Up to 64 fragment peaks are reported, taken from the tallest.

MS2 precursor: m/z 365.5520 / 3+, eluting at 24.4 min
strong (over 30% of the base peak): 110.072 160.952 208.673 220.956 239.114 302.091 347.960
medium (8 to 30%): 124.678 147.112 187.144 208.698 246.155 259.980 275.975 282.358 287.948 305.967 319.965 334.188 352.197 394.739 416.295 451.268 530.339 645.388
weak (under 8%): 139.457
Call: HTLVNNLRK
Match confidence: 0.99
PTMs: none | Error: -1.3 ppm | Explained intensity: 34% | Cleavages seen: 6 of 8 | Observed mass: 1093.634 Da | Stretches of unproven order: H1-T2, L7-R8
Identified fragments: H immonium = 110.072, y1+ = 147.112, b2+ = 239.114, b3-H2O+ = 334.188, b3+ = 352.197, y3+ = 416.295, b4+ = 451.268, y4+ = 530.339

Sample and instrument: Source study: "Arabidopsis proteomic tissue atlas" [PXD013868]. Taxon: Arabidopsis thaliana. The sample: strain: Columbia-0; genotype: wild type. Protease used: trypsin. Setup: Q Exactive HF, HCD.